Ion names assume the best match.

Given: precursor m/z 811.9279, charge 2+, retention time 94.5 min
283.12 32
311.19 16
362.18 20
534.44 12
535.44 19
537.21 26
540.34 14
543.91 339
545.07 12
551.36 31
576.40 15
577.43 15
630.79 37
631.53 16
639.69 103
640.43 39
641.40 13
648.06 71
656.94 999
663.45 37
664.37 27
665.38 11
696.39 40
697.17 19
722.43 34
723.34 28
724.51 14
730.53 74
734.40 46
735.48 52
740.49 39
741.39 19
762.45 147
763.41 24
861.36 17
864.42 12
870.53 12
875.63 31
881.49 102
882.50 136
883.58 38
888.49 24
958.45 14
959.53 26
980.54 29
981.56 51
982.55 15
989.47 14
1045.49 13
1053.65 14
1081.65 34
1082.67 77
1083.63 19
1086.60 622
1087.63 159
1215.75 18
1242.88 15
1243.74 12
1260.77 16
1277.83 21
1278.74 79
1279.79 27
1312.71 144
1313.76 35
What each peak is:
762.45	y6
875.63	y7 +L
1086.60	y9 +PN
543.91	y9++
1312.71	y11 +PE
656.94	y11++
537.21	b4
283.12	a2
763.41	y6 isotope
1087.63	y9 isotope
1313.76	y11 isotope
Candidates: {"YFPEPNLPYIELK": "99%"}
Mods: none | Formula: C80H115N15O21 | Theoretical neutral mass: 1621.8392 Da | Precursor error: +1.3 ppm | Explained intensity: 60% | Cleavages seen: 4 of 12 | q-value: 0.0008 | Species: Mesomycoplasma hyopneumoniae | Precursor neutral mass: 1621.841 Da

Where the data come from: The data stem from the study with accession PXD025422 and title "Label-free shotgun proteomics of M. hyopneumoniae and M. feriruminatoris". The study covers Mesomycoplasma hyopneumoniae 232 and Mycoplasma feriruminatoris. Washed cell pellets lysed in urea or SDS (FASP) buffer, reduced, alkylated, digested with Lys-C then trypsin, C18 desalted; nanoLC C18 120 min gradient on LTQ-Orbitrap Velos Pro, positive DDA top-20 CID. Conditions of this sample: strain: 232; material: cells; medium: Hayflick medium without glucose with 0.5% sodium pyruvate; time: 48 h growth. The protease here was trypsin. For these measurements the instrument was LTQ Orbitrap Velos and fragmentation was done by CID. The fragment scans are low resolution (about ±0.5 m/z).